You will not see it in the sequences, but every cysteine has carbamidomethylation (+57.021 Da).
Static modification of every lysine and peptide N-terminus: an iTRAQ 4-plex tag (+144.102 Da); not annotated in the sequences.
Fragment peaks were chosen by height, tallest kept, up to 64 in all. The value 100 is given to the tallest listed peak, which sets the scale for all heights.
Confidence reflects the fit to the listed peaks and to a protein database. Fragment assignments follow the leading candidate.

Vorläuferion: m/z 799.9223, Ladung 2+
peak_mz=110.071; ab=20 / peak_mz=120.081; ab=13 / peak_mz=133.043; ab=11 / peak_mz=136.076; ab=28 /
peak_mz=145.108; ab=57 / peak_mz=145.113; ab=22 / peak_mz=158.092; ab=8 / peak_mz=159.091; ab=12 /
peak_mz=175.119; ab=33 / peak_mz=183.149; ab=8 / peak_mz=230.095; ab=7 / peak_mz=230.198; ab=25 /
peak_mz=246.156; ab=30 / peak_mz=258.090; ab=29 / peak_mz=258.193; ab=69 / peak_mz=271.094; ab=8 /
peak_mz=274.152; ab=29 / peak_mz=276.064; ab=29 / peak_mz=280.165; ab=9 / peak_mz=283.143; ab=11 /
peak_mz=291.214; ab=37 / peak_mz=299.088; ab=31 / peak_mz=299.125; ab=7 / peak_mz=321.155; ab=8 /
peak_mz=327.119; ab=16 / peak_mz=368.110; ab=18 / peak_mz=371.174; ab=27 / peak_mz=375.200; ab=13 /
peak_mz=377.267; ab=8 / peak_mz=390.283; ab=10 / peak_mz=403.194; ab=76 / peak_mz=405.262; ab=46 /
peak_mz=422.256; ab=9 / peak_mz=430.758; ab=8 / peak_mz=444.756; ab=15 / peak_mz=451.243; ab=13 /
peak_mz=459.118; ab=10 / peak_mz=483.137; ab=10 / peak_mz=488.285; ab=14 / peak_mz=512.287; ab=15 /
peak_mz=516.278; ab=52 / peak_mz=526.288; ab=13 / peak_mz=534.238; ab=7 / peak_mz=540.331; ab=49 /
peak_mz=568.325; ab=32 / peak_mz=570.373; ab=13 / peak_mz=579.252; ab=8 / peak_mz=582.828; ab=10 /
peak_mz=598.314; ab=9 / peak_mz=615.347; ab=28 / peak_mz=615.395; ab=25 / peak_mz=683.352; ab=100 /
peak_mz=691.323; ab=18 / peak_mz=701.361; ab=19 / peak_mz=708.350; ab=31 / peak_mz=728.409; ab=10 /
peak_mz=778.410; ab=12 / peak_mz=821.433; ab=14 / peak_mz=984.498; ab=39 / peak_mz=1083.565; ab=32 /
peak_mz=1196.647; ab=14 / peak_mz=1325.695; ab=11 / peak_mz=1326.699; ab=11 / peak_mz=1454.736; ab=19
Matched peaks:
mz,ion
175.12,y1 +R
708.35,y5
821.43,y6 +L
984.50,y7 +Y
1083.57,y8 +V
1196.65,y9 +I
1325.70,y10 +E
274.15,b1 +E
403.19,b2 +E
516.28,b3 +I
615.35,b4 +V
778.41,b5 +Y
158.09,y1-NH3
321.16,y2-NH3
691.32,y5-NH3
246.16,a1
375.20,a2
488.29,a3
371.17,int LPC
534.24,int YLPC
133.04,C(cam) immonium
136.08,Y immonium
145.11,whole tag
1326.70,y10 iso1
First choice: EEIVYLPCIYR (confident, 99%)
Backbone bonds with an ion: 7 of 10

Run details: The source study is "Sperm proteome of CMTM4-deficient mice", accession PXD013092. Species sampled: Mus musculus. Sample details: material: sperm; itraq mix: Cmtm4 knockout and wild type. Peptides were produced with trypsin as the protease. Measured on Q Exactive.